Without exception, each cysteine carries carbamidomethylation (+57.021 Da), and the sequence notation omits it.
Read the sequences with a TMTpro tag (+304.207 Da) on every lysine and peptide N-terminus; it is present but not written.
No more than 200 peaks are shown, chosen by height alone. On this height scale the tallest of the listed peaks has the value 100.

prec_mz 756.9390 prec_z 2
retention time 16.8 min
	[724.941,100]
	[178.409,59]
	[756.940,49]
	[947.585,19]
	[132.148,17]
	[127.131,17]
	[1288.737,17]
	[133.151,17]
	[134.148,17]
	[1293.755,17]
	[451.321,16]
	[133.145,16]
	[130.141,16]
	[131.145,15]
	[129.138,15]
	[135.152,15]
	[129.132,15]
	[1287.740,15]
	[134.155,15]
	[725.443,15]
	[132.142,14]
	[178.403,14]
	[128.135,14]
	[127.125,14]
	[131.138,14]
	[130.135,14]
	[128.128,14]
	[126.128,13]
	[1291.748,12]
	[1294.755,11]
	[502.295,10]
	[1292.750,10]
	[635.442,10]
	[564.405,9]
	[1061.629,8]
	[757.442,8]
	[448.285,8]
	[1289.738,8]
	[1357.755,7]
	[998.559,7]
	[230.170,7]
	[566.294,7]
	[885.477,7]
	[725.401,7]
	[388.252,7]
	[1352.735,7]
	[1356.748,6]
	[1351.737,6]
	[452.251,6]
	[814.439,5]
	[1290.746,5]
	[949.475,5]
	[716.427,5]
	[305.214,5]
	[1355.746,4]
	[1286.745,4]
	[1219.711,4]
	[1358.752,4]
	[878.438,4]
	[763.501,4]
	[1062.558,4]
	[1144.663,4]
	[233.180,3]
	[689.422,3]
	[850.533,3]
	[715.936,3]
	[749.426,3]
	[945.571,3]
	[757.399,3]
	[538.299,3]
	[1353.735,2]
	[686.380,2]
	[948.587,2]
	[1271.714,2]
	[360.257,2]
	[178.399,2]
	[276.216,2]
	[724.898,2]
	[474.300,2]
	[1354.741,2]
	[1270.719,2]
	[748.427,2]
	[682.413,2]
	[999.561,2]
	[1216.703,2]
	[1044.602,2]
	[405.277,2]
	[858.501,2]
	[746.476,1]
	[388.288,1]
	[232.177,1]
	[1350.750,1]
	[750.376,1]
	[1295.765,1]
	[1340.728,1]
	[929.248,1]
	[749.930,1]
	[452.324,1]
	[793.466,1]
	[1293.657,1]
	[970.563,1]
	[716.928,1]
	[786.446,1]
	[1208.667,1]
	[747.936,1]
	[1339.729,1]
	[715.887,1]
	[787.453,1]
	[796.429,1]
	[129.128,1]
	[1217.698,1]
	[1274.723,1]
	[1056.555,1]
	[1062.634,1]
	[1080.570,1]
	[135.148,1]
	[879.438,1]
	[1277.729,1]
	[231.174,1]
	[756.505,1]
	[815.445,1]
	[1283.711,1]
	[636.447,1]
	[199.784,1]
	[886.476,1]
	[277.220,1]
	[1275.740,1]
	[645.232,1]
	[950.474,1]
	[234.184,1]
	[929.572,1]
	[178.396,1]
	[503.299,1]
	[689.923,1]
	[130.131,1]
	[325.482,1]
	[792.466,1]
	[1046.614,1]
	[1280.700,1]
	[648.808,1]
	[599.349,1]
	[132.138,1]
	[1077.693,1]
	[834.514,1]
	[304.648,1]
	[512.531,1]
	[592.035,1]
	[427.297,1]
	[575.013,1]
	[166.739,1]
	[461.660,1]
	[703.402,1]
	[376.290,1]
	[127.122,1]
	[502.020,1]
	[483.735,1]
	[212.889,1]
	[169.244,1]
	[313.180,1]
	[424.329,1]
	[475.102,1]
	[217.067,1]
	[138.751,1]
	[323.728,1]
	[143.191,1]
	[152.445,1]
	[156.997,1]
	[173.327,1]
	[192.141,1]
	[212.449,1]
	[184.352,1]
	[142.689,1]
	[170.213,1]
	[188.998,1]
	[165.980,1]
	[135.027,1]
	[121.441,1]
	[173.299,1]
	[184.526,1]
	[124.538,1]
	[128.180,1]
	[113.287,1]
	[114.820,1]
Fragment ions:
m/z 451.321: y1 +K
m/z 564.405: y2 +L
m/z 635.442: y3 +A
m/z 763.501: y4 +Q
m/z 850.533: y5 +S
m/z 947.585: y6 +P
m/z 474.300: y6²⁺
m/z 1061.629: y7 +N
m/z 452.251: b1 +M(+15.99)
m/z 566.294: b2 +N
m/z 750.376: b4 +PS
m/z 878.438: b5 +Q
m/z 949.475: b6 +A
m/z 1062.558: b7 +L
m/z 746.476: y4-NH3
m/z 929.572: y6-H2O
m/z 1044.602: y7-NH3
m/z 502.295: b2-CH4SO
m/z 599.349: b3-CH4SO
m/z 686.380: b4-CH4SO
m/z 814.439: b5-CH4SO
m/z 885.477: b6-CH4SO
m/z 998.559: b7-CH4SO
m/z 538.299: a2
m/z 724.941: precursor-CH4SO²⁺
m/z 747.936: precursor-H2O²⁺
m/z 748.427: precursor-NH3²⁺
m/z 756.940: precursor²⁺
m/z 305.214: cleaved tag
m/z 126.128: reporter
m/z 127.122: reporter
m/z 127.125: reporter
m/z 127.131: reporter
m/z 128.128: reporter
m/z 128.135: reporter
m/z 129.128: reporter
m/z 129.132: reporter
m/z 129.138: reporter
m/z 130.131: reporter
m/z 130.135: reporter
m/z 130.141: reporter
m/z 131.138: reporter
m/z 131.145: reporter
m/z 132.138: reporter
m/z 132.142: reporter
m/z 132.148: reporter
m/z 133.145: reporter
m/z 133.151: reporter
m/z 134.148: reporter
m/z 134.155: reporter
m/z 135.148: reporter
m/z 135.152: reporter
m/z 452.324: y1 M+1
m/z 503.299: b2-CH4SO M+1
m/z 636.447: y3 M+1
m/z 725.443: precursor-CH4SO²⁺ M+1
m/z 757.442: precursor²⁺ M+1
m/z 815.445: b5-CH4SO M+1
m/z 879.438: b5 M+1
m/z 886.476: b6-CH4SO M+1
m/z 948.587: y6 M+1
m/z 950.474: b6 M+1
m/z 999.561: b7-CH4SO M+1
m/z 1062.634: y7 M+1
Rank 1: M(+15.99)NPSQALK
Certainty: 0.99
Mods: oxidation on M1
Precursor error: +0.5 ppm
Bonds covered: 7 of 7
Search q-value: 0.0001
Measured neutral mass: 1511.863 Da
Order taken from the database: none

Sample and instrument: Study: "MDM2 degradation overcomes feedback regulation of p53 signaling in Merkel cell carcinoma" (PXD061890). The specimen is from Homo sapiens. Protease for the digest: trypsin. These are HCD spectra acquired on Orbitrap Fusion Lumos.